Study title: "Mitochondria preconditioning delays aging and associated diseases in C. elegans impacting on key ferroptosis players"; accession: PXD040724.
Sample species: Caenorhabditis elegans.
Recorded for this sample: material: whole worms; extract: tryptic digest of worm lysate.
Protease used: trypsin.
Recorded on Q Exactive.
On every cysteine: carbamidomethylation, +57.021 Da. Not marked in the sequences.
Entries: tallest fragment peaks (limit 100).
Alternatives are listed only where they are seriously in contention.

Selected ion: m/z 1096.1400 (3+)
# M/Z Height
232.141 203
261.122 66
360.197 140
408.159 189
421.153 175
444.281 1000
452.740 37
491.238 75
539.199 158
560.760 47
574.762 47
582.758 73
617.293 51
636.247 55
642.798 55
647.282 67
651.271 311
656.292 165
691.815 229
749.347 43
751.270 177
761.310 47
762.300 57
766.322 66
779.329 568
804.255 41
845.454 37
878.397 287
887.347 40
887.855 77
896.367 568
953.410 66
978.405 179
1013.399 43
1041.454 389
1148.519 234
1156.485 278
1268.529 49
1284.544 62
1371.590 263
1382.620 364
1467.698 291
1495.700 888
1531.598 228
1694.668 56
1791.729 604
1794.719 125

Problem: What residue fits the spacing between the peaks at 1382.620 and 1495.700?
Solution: With a residue mass of 113.084, leucine or isoleucine (L/I) matches the gap of 113.080.

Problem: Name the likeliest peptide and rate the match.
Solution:
1. AFSCSGRPDGIYALPYCSQDYVQCMQGR (near certain, 99%)

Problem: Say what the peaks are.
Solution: 232.141 y2 +GR; 360.197 y3 +Q; 491.238 y4 +M; 651.271 y5 +C; 779.329 y6 +Q; 878.397 y7 +V; 1041.454 y8 +Y; 1156.485 y9 +D; 1284.544 y10 +Q; 1371.590 y11 +S; 1531.598 y12 +C; 1694.668 y13 +Y; 1791.729 y14 +P; 896.367 y14++; 766.322 b7; 978.405 b9 +PD; 1148.519 b11 +GI; 574.762 b11++; 656.292 b12++ +Y; 1382.620 b13 +A; 691.815 b13++; 1495.700 b14 +L; 762.300 y6-NH3; 887.347 y14-H2O++; 887.855 y14-NH3++; 647.282 b12-H2O++; 1467.698 a14; 261.122 internal-PY; 421.153 internal-PYC; 617.293 internal-PDGIYA; 636.247 internal-PYCSQ; 751.270 internal-PYCSQD

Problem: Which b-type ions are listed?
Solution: b7, b9, b11, b12, b13 and b14.

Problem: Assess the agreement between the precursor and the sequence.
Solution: Calculation gives m/z 1096.1439, hence an error of -3.6 ppm.

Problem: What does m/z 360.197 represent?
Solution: It is y3 at m/z 360.197: the last 3 residues (QGR), charge 1+.